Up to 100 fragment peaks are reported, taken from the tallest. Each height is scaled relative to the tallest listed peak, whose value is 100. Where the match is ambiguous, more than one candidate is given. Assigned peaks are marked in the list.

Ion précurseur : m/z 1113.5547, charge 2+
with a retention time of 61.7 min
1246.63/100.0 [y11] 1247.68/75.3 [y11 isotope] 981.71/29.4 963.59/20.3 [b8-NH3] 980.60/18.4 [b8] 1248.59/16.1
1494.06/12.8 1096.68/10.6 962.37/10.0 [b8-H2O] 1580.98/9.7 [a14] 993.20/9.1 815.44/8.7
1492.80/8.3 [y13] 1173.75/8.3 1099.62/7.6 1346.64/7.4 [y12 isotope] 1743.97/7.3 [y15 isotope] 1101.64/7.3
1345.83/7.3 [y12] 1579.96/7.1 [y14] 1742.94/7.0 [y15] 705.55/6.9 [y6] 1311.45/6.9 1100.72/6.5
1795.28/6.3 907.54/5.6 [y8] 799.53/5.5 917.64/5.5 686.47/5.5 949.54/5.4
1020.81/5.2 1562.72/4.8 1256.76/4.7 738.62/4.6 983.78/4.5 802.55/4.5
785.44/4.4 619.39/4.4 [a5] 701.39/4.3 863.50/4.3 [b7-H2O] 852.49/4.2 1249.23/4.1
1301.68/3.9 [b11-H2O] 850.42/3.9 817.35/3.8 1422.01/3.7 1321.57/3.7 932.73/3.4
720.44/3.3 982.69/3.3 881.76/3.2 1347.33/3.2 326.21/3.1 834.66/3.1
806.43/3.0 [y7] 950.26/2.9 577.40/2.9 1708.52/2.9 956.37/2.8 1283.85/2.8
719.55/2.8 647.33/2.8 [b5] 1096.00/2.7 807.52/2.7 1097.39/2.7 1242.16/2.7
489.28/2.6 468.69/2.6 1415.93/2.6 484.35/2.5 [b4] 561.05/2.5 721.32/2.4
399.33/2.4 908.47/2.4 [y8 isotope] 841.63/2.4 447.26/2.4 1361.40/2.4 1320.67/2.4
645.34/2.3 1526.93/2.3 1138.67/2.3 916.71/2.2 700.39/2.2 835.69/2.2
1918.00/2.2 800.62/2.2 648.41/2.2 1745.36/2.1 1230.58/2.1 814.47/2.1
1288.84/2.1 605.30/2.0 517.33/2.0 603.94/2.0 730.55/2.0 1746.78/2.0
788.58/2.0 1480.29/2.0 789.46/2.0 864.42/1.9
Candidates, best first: {"LEQLYSFVPELTTSVAHYE": "99%"}
Theoretical neutral mass: 2225.0892 Da
Precursor error: +2.5 ppm
Cleavages seen: 8 of 18
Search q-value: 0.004
Measured neutral mass: 2225.095 Da
Cleavage: one end was not made by the enzyme
Residues whose order the peaks leave open: L1-L4, P9-L11, S14-E19

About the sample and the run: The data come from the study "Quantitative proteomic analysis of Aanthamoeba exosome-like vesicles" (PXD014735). Taxon: Acanthamoeba castellanii. Sample details: strain: ATCC 30010; material: extracellular vesicles from culture supernatant; medium: PYG medium (proteose peptone yeast extract glucose); extract: exosome-like vesicle protein, trypsin digest, desalted. Protein digestion was performed with trypsin. These are CID spectra acquired on LTQ Orbitrap. Fragment masses are of low resolution, good to about 0.5 m/z.